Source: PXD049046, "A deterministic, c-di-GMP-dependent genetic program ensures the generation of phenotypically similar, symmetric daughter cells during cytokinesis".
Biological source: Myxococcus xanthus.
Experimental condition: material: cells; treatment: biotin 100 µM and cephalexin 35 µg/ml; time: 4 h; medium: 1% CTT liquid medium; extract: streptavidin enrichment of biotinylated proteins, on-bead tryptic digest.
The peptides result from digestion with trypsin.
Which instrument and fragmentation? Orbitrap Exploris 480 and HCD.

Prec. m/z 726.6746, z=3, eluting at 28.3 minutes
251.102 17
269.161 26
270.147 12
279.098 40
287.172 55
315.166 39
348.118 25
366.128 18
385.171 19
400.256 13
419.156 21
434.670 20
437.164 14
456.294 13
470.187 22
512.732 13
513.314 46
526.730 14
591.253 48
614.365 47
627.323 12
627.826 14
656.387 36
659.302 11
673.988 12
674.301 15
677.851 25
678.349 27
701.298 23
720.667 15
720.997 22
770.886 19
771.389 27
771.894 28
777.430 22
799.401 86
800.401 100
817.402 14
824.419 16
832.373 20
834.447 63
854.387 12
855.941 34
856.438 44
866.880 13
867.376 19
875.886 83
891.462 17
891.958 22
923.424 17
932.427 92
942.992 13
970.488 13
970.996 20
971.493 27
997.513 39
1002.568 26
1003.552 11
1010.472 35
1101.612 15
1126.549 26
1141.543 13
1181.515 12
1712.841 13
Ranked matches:
1. GTGVISAEDAIEYGYTGPALR with a potassium ion in place of a proton (+37.956 Da); the site is not settled, 0.90
Source protein: NADH-quinone oxidoreductase subunit D (nuoD, Q1D8S7)
Precursor neutral mass: 2177.002 Da
Explained peaks:
251.102 17 ?
269.161 26 ?
270.147 12 ?
279.098 40 ?
287.172 55 a(4)
315.166 39 b(4)
348.118 25 ?
366.128 18 ?
385.171 19 ?
400.256 13 ?
419.156 21 ?
434.670 20 ?
437.164 14 ?
456.294 13 y(4)
470.187 22 ?
512.732 13 ?
513.314 46 y(5)
526.730 14 ?
591.253 48 ?
614.365 47 y(6)
627.323 12 ?
627.826 14 ?
656.387 36 ?
659.302 11 ?
673.988 12 y(19) 3+
674.301 15 ?
677.851 25 ?
678.349 27 ?
701.298 23 ?
720.667 15 precursor-H2O 3+
720.997 22 precursor-NH3 3+
770.886 19 ?
771.389 27 ?
771.894 28 ?
777.430 22 y(7)
799.401 86 ?
800.401 100 ?
817.402 14 ?
824.419 16 ?
832.373 20 y(15) 2+
834.447 63 y(8)
854.387 12 ?
855.941 34 ?
856.438 44 ?
866.880 13 y(16)-H2O 2+
867.376 19 y(16)-NH3 2+
875.886 83 y(16) 2+
891.462 17 ?
891.958 22 ?
923.424 17 y(17)-H2O 2+
932.427 92 y(17) 2+
942.992 13 ?
970.488 13 ?
970.996 20 ?
971.493 27 ?
997.513 39 y(9)
1002.568 26 ?
1003.552 11 ?
1010.472 35 y(19) 2+
1101.612 15 ?
1126.549 26 y(10)
1141.543 13 ?
1181.515 12 b(12)
1712.841 13 ?